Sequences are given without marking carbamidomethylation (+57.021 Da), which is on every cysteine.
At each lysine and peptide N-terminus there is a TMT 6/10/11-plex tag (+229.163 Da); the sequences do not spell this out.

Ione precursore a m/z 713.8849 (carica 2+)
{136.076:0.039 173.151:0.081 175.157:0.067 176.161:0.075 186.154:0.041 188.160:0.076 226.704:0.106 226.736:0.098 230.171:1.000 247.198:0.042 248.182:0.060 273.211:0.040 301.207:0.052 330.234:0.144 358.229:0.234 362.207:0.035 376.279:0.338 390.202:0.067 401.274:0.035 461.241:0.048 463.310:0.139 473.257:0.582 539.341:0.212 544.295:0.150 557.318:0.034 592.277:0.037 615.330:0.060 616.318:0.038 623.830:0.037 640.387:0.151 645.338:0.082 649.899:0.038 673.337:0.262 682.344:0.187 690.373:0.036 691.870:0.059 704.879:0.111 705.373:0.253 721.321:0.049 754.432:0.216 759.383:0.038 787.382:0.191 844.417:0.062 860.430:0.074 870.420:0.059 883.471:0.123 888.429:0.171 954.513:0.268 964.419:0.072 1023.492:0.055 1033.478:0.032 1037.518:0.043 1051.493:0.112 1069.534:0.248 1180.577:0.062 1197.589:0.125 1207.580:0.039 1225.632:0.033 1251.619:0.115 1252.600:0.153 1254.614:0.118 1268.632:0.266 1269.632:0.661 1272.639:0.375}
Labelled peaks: immonium Y at 136.076, whole tag at 230.171, a1 at 330.234, b1 at 358.229, y1 at 376.279, b2 at 473.257, y2 at 539.341, b3 at 544.295, y3 at 640.387, a4 at 645.338, b4 at 673.337, parent-18^2+ at 704.879, parent-17^2+ at 705.373, y4 at 754.432, a5 at 759.383, b5 at 787.382, a6 at 860.430, b6-18 at 870.420, y5 at 883.471, b6 at 888.429, y6 at 954.513, a7 at 1023.492, b7-18 at 1033.478, b7 at 1051.493, y7 at 1069.534
Candidate: QDAENTYK
Conf.: fairly high
Modified residues: only the fixed ones
Elemental formula: C56[13C]8H101N13[15N]2O21
Monoisotopic mass: 1425.7506 Da
Mass error: +3.3 ppm
Intensity explained: 58%
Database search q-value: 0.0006
Residues the ladder does not order: none

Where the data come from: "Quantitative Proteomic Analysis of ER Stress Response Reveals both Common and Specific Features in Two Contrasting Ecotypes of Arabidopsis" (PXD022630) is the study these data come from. This one is from Arabidopsis thaliana. Sample conditions: material: whole seedlings. Proteins were cut into peptides with trypsin. Peptides were fragmented with HCD and the spectra were recorded on Q Exactive.